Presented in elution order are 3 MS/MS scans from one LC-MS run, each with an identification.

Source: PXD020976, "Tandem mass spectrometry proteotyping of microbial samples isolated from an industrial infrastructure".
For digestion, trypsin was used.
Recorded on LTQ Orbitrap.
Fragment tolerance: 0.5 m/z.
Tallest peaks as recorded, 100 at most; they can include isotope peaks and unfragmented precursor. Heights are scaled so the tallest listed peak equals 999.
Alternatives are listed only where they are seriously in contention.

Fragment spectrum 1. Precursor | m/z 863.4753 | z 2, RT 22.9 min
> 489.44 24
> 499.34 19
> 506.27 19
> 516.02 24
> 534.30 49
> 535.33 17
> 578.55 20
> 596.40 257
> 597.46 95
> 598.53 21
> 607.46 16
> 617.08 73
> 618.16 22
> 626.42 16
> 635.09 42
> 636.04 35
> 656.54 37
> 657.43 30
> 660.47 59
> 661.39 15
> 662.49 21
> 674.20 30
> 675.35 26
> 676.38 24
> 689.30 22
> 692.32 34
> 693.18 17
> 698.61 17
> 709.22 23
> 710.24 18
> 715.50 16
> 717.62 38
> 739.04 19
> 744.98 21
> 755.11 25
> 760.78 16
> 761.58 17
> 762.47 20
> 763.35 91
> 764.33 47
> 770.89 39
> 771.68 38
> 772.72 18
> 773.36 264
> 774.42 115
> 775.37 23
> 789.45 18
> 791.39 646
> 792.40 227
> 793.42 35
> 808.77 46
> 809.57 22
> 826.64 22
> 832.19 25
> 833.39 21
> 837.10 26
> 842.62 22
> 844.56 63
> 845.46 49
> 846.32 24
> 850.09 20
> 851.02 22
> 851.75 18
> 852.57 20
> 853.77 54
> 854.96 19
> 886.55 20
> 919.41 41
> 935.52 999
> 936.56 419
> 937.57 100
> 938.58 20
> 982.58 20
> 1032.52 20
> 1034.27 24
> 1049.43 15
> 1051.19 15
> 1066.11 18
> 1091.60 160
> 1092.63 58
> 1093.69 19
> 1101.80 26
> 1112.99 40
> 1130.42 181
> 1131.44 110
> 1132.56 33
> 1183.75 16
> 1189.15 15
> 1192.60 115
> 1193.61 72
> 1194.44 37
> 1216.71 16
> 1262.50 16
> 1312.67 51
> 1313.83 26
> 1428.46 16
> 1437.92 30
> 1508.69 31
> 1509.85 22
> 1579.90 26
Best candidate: EYAGITGVPELPPLAAK - 99%
Monoisotopic mass: 1724.9349 Da
Explained peaks: 935.52 = y(9) | 791.39 = b(8) | 936.56 = y(9) isotope | 773.36 = b(8)-H2O | 596.40 = y(6) | 792.40 = b(8) isotope | 1130.42 = b(11) | 1091.60 = y(11) | 774.42 = b(8)-H2O isotope | 1192.60 = y(12) | 1131.44 = b(11) isotope | 597.46 = y(6) isotope | 763.35 = a(8) | 1193.61 = y(12) isotope | 1092.63 = y(11) isotope | 534.30 = b(5) | 1508.69 = b(15) | 674.20 = b(7)-H2O | 1437.92 = b(14) | 1509.85 = b(15) isotope | 535.33 = b(5) isotope

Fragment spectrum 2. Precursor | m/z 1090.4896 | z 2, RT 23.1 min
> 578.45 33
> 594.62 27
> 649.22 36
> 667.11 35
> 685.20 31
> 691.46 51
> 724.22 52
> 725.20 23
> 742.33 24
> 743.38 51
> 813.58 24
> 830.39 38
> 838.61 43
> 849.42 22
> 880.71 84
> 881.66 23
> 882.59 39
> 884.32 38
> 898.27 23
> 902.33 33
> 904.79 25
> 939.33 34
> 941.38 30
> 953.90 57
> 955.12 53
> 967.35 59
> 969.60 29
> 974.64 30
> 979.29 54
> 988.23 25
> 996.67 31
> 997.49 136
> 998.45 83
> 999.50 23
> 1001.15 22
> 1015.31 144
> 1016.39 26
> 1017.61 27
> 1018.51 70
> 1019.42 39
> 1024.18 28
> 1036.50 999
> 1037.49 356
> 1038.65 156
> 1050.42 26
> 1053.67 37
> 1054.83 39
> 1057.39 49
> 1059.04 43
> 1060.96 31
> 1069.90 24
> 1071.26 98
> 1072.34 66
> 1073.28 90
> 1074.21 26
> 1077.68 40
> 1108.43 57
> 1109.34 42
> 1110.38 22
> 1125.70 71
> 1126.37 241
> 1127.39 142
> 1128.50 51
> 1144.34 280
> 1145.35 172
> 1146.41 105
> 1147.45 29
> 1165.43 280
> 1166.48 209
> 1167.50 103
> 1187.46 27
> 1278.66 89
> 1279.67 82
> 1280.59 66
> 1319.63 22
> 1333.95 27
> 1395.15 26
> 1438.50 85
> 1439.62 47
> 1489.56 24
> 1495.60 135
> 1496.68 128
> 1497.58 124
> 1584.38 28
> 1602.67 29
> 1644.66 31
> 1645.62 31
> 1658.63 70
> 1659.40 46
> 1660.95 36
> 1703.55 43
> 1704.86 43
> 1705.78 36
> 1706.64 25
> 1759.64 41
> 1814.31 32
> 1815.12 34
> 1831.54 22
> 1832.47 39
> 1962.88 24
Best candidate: DASFTYGC[Carbamidomethyl]LEPTM[Oxidation]LTQMAK - 99%
Monoisotopic mass: 2178.9636 Da
Explained peaks: 1036.50 = y(9) | 1037.49 = y(9) isotope | 1144.34 = b(10) | 1165.43 = y(10) | 1126.37 = b(10)-H2O | 1166.48 = y(10) isotope | 1145.35 = b(10) isotope | 1015.31 = b(9) | 1127.39 = b(10)-H2O isotope | 997.49 = y(17)++ | 1495.60 = y(13) | 1496.68 = y(13) isotope | 1278.66 = y(11) | 1438.50 = y(12) | 880.71 = y(15)++ | 1279.67 = y(11) isotope | 1658.63 = y(14) | 724.22 = b(7)-H2O | 1439.62 = y(12) isotope | 1703.55 = b(15) | 1759.64 = y(15) | 884.32 = b(8)-H2O | 667.11 = b(6)-H2O | 939.33 = y(8) | 902.33 = b(8) | 685.20 = b(6) | 1602.67 = b(14) | 1016.39 = b(9) isotope | 742.33 = b(7) | 1489.56 = b(13)

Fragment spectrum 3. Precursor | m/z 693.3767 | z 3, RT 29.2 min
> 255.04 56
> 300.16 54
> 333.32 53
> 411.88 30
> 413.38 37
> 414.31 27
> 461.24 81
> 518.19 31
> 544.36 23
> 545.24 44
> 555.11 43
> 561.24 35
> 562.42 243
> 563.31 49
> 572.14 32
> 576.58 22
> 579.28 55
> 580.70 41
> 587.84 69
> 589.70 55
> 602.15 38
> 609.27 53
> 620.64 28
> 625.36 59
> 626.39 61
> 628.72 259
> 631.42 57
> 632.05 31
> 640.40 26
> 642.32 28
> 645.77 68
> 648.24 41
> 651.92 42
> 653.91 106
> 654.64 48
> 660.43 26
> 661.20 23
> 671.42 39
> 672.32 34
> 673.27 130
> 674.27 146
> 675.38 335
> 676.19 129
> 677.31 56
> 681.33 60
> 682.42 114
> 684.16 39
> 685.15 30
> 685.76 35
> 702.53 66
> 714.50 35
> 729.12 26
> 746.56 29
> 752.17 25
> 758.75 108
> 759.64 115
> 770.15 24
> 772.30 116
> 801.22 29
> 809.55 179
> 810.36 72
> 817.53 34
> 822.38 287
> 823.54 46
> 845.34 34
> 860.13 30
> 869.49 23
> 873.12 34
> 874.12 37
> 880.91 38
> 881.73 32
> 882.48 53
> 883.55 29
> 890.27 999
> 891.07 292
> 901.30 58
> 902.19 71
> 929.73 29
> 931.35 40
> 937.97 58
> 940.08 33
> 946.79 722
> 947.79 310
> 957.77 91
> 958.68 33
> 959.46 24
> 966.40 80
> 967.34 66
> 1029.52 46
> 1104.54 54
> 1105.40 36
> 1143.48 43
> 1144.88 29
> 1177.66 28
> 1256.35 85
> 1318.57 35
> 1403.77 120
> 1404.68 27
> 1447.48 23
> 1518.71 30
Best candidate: SVIPYIVEGANLFITQDAK - 99%
Monoisotopic mass: 2077.1096 Da
Explained peaks: 890.27 = y(16)++ | 946.79 = y(17)++ | 675.38 = y(6) | 822.38 = y(7) | 628.72 = b(12)++ | 562.42 = y(5) | 809.55 = b(15)++ | 673.27 = b(6) | 676.19 = y(6) isotope | 1403.77 = b(13) | 772.30 = b(7) | 758.75 = b(14)++ | 653.91 = y(12)++ | 957.77 = b(18)-H2O++ | 461.24 = y(4) | 300.16 = b(3) | 823.54 = y(7) isotope | 1029.52 = b(10) | 1143.48 = b(11) | 1518.71 = y(14) | 1177.66 = y(11) | 1404.68 = b(13) isotope